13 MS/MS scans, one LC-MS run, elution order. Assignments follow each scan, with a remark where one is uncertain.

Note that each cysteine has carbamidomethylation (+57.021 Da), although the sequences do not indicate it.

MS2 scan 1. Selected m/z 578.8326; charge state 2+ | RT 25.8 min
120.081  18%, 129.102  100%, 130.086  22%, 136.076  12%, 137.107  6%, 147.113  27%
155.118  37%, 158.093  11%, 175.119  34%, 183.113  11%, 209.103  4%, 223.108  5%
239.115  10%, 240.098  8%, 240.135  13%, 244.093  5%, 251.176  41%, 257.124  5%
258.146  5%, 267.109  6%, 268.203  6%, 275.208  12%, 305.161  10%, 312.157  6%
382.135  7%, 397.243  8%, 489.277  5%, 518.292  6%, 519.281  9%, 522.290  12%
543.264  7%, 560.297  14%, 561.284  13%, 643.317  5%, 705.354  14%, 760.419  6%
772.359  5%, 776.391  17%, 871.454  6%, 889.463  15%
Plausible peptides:
* (+26.02)-IKELENEKK (confidence 50%)
* something unlisted (confidence 50%)
Assigned peaks: y1-H2O+ (129.102) | y1-NH3+ (130.086) | y1+ (147.113) | b2-NH3+ (251.176) | b2+ (268.203) | y2+ (275.208) | b3+ (397.243) | y4+ (518.292) | y6+ (760.419) | y7-H2O+ (871.454) | y7+ (889.463)

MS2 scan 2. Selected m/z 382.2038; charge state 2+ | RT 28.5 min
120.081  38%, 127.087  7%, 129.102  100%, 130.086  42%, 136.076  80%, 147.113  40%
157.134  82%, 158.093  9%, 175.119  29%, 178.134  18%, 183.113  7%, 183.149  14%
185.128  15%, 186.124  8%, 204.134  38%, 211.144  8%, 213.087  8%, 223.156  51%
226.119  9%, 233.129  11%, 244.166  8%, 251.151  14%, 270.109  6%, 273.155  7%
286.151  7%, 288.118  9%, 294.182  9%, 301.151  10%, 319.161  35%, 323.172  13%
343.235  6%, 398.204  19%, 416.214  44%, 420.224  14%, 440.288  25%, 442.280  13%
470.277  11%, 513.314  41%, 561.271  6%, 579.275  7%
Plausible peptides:
* AIYPN(+0.98)GK (confidence 99%)
Formula: C35H54N8O11
Assigned peaks: y1-H2O+ (129.102) | y1-NH3+ (130.086) | immonium Y (136.076) | y1+ (147.113) | a2+ (157.134) | b2+ (185.128) | y2-H2O+ (186.124) | y2+ (204.134) | int. PN(+0.98) (213.087) | int. PN(+0.98)G (270.109) | y3-H2O+ (301.151) | y3+ (319.161) | y4-H2O+ (398.204) | y4+ (416.214) | y5+ (579.275)

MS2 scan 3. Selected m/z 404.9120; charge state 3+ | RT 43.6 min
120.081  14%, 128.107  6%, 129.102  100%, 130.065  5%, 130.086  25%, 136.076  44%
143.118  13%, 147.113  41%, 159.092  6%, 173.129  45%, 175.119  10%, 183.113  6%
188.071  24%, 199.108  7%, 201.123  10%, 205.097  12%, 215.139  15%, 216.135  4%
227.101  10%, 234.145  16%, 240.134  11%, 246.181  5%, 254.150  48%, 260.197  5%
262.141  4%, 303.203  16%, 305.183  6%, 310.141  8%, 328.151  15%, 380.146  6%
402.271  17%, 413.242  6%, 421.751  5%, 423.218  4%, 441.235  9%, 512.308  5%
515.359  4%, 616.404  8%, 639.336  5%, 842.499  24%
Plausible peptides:
* VE(+14.02)KPETLVGVK (confidence 85%)
* something unlisted (confidence 15%)
Formula: C55H97N13O17
Assigned peaks: y1-H2O+ (129.102) | y1-NH3+ (130.086) | y1+ (147.113) | a2+ (215.139) | y2+ (246.181) | y3+ (303.203) | int. PET-H2O (310.141) | int. PET (328.151) | y4+ (402.271) | y8-NH3++ (413.242) | y8++ (421.751) | int. PETL (441.235) | y5+ (515.359) | y6+ (616.404) | y8+ (842.499)

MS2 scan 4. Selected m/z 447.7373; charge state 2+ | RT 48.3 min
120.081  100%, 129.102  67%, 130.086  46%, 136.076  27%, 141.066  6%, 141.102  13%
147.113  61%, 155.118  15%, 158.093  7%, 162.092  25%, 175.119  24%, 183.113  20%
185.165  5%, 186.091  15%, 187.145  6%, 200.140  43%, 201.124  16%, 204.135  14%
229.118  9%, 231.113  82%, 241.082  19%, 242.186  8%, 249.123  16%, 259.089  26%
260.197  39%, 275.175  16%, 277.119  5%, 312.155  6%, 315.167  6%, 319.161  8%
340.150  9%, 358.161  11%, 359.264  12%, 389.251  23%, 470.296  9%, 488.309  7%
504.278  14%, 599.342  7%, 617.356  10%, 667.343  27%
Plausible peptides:
* EFEEVLK at M+1 (confidence 99%)
Formula: C41H64N8O14
Assigned peaks: immonium F (120.081) | y1-H2O+ (129.102) | y1-NH3+ (130.086) | y1+ (147.113) | y2-H2O+ (242.186) | a2+ (249.123) | y2+ (260.197) | b2+ (277.119) | int. EEV-H2O (340.150) | int. EEV (358.161) | y3+ (359.264) | y4-H2O+ (470.296) | y4+ (488.309) | y5-H2O+ (599.342) | y5+ (617.356)

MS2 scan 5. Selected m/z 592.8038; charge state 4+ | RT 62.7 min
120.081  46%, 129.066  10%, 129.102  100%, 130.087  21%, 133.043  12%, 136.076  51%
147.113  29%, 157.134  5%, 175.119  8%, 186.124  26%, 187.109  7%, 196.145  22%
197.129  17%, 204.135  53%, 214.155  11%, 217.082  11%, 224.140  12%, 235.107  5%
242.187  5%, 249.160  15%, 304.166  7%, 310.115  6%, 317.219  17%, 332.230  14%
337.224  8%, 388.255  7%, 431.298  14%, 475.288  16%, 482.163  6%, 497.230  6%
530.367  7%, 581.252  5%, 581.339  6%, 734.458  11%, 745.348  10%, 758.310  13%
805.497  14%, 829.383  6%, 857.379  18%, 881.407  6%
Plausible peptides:
* QILKDEESEYRDLCISAIGK at M+1 (confidence 90%)
Formula: C101H167N27O36S
Assigned peaks: y1-H2O+ (129.102) | y1-NH3+ (130.087) | immonium C(cam) (133.043) | immonium Y (136.076) | y1+ (147.113) | y2-H2O+ (186.124) | y2-NH3+ (187.109) | y2+ (204.135) | a2+ (214.155) | b2-H2O+ (224.140) | y3+ (317.219) | b3-H2O+ (337.224) | y4+ (388.255) | y5+ (475.288) | b12-NH3++ (745.348) | b14-H2O++ (881.407)

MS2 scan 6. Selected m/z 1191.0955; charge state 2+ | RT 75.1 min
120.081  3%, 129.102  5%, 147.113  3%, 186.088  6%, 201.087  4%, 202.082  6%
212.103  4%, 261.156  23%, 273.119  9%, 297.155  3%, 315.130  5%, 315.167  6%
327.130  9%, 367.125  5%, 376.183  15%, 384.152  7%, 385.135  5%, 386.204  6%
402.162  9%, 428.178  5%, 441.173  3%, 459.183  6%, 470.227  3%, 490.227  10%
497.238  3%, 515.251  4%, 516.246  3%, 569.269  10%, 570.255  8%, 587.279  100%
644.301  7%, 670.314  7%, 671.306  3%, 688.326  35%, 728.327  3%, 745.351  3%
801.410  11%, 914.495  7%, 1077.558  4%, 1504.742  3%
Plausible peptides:
* ISNAEFTLGNQQYLLTPNDGGK at M+1 (confidence 99%)
Formula: C104H162N28O36
Assigned peaks: immonium F (120.081) | y1-H2O+ (129.102) | y1+ (147.113) | int. NA (186.088) | int. AE (201.087) | int. SN (202.082) | int. PN (212.103) | y3+ (261.156) | int. SNA (273.119) | b3-H2O+ (297.155) | int. NAE (315.130) | b3+ (315.167) | int. PND (327.130) | y4+ (376.183) | int. PNDG (384.152) | b4+ (386.204) | int. SNAE (402.162) | int. TPND (428.178) | int. PNDGG (441.173) | y5+ (490.227) | b5-H2O+ (497.238) | b5+ (515.251) | y6-H2O+ (569.269) | y6-NH3+ (570.255) | y6+ (587.279) | b6-H2O+ (644.301) | y7-H2O+ (670.314) | y7-NH3+ (671.306) | y7+ (688.326) | b7-H2O+ (745.351) | y8+ (801.410) | y9+ (914.495) | y10+ (1077.558) | y14+ (1504.742)

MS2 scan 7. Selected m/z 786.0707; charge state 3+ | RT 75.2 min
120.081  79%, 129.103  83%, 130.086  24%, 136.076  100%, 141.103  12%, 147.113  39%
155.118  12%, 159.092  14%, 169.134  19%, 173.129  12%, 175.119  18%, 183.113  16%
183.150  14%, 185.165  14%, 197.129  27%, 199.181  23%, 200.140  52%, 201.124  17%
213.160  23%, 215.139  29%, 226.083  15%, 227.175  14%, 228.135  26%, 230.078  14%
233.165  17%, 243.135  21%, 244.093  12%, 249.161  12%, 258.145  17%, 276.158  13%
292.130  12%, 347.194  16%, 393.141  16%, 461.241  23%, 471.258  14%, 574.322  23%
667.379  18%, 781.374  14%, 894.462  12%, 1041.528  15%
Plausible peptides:
* NIKDPVYQNEIFIDNYIEK at M+1 (confidence 90%)
Formula: C108H163N25O34
Assigned peaks: immonium F (120.081) | y1-H2O+ (129.103) | y1-NH3+ (130.086) | immonium Y (136.076) | y1+ (147.113) | int. PV-CO (169.134) | int. PV (197.129) | a2+ (200.140) | int. EI-CO (215.139) | int. NE-H2O (226.083) | b2+ (228.135) | int. DN (230.078) | int. EI (243.135) | int. NE (244.093) | y2-H2O+ (258.145) | y2+ (276.158) | int. YQ (292.130) | int. DNY (393.141) | b4+ (471.258) | b6+ (667.379) | y6+ (781.374) | y7+ (894.462) | y8+ (1041.528)

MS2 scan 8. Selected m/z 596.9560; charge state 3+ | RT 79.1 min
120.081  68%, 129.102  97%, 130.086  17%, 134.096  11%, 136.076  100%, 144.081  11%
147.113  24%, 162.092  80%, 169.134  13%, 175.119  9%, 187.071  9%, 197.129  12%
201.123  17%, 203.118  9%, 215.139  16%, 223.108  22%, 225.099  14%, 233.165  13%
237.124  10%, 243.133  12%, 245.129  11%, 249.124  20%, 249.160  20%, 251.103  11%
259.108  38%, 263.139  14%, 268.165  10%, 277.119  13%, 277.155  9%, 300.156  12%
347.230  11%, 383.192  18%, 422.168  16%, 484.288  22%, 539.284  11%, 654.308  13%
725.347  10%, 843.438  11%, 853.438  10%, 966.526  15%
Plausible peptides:
* (+42.01)-FSYLETYDMLHSLK (confidence 40%)
* something unlisted (confidence 60%)
Assigned peaks: immonium F (120.081) | y1-H2O+ (129.102) | y1-NH3+ (130.086) | immonium Y (136.076) | y1+ (147.113) | a1+ (162.092) | int. SL (201.123) | int. LE-CO (215.139) | int. SY-CO (223.108) | int. HS (225.099) | int. LE (243.133) | a2+ (249.124) | int. YL-CO (249.160) | int. SY (251.103) | b2-H2O+ (259.108) | b2+ (277.119) | int. YL (277.155) | y3+ (347.230) | b3-H2O+ (422.168) | y4+ (484.288) | y7+ (843.438)

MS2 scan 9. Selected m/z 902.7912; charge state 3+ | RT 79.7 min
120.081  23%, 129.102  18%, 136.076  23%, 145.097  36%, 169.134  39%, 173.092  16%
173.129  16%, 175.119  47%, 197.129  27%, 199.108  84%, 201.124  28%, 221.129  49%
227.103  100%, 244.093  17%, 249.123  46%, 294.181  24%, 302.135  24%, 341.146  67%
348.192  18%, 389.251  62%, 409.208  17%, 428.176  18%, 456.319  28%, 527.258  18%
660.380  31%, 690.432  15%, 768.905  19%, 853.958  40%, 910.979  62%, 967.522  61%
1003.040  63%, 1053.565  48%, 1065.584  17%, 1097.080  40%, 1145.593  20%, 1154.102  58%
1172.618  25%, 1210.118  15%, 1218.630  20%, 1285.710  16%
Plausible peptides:
* TAPENSTALNGLAYILAETDRDLTR at M+1 (confidence 80%)
* TAPEN(+0.98)STALNGLAYILAETDRDLTR (confidence 10%)
A deamidated peptide is hard to tell from a heavier isotope of the unmodified one.
Assigned peaks for the leading candidate: immonium Y (136.076) | a2+ (145.097) | b2+ (173.092) | y1+ (175.119) | int. PE-CO (199.108) | int. PE (227.103) | int. EN (244.093) | int. AET (302.135) | int. PEN (341.146) | int. LAY (348.192) | y3+ (389.251) | int. PENS (428.176) | y5+ (660.380) | y13++ (768.905) | y15++ (853.958) | y16++ (910.979) | y17++ (967.522) | y18++ (1003.040) | y19++ (1053.565) | y20++ (1097.080) | y21-NH3++ (1145.593) | y21++ (1154.102) | y22-NH3++ (1210.118) | y22++ (1218.630)

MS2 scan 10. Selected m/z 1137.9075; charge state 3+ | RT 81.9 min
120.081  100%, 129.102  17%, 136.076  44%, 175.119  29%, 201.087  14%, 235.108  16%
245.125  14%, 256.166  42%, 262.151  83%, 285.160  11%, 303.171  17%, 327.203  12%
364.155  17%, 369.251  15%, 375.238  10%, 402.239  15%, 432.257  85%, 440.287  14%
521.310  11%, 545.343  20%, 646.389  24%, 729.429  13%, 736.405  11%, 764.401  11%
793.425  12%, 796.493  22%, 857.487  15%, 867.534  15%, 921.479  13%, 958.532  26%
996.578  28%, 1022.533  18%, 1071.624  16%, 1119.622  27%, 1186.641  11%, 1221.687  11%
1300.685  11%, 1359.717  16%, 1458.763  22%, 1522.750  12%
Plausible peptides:
* AALLADKIAEYAEFFSFGTNDLTQM(+15.99)TIGISR at M+2 (confidence 99%)
Formula: C153H237N37O49S
Assigned peaks: immonium F (120.081) | immonium Y (136.076) | y1+ (175.119) | int. AE (201.087) | int. YA (235.108) | y2-NH3+ (245.125) | b3+ (256.166) | y2+ (262.151) | b4+ (369.251) | y3+ (375.238) | y4+ (432.257) | b5+ (440.287) | y5+ (545.343) | y6+ (646.389) | y7-CH4SO+ (729.429) | y7+ (793.425) | b8+ (796.493) | y8-CH4SO+ (857.487) | b9+ (867.534) | y8+ (921.479) | y9-CH4SO+ (958.532) | b10+ (996.578) | y9+ (1022.533) | y10-CH4SO+ (1071.624) | y11-CH4SO+ (1186.641) | y12-CH4SO+ (1300.685) | b13+ (1359.717) | y14-CH4SO+ (1458.763) | y14+ (1522.750)

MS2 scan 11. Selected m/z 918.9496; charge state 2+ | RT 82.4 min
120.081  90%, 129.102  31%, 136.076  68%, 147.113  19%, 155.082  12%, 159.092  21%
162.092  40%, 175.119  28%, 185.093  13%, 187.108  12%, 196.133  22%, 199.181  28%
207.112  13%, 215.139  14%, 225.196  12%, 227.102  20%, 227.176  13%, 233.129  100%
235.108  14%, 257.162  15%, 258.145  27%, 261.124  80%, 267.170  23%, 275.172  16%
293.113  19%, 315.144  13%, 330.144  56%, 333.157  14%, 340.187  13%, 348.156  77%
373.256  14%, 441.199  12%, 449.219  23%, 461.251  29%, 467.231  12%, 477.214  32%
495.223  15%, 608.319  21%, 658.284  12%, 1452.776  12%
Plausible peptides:
* (+26.02)-YASFYLEDTLFWQK (confidence 90%)
Assigned peaks: immonium F (120.081) | y1-H2O+ (129.102) | immonium Y (136.076) | y1+ (147.113) | immonium W (159.092) | a1+ (162.092) | int. SF-CO (207.112) | int. TL (215.139) | a2+ (233.129) | int. SF (235.108) | y2-H2O+ (257.162) | y2-NH3+ (258.145) | b2+ (261.124) | y2+ (275.172) | int. WQ (315.144) | b3-H2O+ (330.144) | b3+ (348.156) | y3+ (461.251) | a4+ (467.231) | b4-H2O+ (477.214) | b4+ (495.223) | y4+ (608.319) | b5+ (658.284)

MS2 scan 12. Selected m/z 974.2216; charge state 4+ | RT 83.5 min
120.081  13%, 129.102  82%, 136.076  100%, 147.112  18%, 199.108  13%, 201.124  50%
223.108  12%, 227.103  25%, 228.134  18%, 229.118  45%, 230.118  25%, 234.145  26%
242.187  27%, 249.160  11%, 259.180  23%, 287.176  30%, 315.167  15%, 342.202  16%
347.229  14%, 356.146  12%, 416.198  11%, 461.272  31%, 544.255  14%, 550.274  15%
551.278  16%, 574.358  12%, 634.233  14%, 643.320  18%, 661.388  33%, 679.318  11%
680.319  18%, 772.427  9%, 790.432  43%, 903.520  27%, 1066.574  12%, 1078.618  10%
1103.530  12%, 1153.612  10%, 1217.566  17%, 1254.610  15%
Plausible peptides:
* DILKPEEYDNPEYFFEHLIDMTSYLESINLSK at M+1 (confidence 90%)
Formula: C178H262N38O58S
Assigned peaks: immonium F (120.081) | y1-H2O+ (129.102) | immonium Y (136.076) | y1+ (147.112) | int. PE-CO (199.108) | a2+ (201.124) | int. PE (227.103) | int. IN (228.134) | b2+ (229.118) | y2+ (234.145) | int. LK (242.187) | int. SIN (315.167) | b3+ (342.202) | y3+ (347.229) | int. PEE (356.146) | y4+ (461.272) | y5+ (574.358) | int. PEEYD (634.233) | y6+ (661.388) | y7-H2O+ (772.427) | y7+ (790.432) | y8+ (903.520) | y9+ (1066.574) | b9+ (1103.530) | y10+ (1153.612) | b10+ (1217.566)

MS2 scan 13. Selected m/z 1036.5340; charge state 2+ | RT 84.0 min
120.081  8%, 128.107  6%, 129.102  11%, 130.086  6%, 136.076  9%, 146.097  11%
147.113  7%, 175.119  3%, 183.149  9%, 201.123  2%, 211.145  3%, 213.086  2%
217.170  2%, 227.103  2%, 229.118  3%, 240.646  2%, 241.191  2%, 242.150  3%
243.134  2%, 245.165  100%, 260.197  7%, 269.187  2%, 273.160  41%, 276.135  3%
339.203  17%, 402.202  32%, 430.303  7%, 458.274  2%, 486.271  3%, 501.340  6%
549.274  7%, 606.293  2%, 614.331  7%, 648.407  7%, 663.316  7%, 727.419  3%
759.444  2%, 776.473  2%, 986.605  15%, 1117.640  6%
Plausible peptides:
* (+26.02)-FVEFGGYEMPIQFAGILK (confidence 90%)
Assigned peaks: immonium F (120.081) | y1-H2O+ (129.102) | y1-NH3+ (130.086) | immonium Y (136.076) | a1+ (146.097) | y1+ (147.113) | int. PI-CO (183.149) | int. VE-CO (201.123) | int. PI (211.145) | int. VE (229.118) | int. IQ (242.150) | a2+ (245.165) | y2+ (260.197) | b2+ (273.160) | int. QF (276.135) | int. PIQ (339.203) | b3+ (402.202) | y4+ (430.303) | int. PIQF (486.271) | y5+ (501.340) | b4+ (549.274) | b5+ (606.293) | int. PIQFAG (614.331) | y6+ (648.407) | b6+ (663.316) | y7-NH3+ (759.444) | y7+ (776.473) | y9+ (986.605) | y10+ (1117.640)

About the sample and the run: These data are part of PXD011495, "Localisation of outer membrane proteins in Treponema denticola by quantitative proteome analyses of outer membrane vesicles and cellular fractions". Taxon: Treponema denticola ATCC 35405. Protein cleavage by trypsin. For these measurements the instrument was Q Exactive and fragmentation was done by HCD.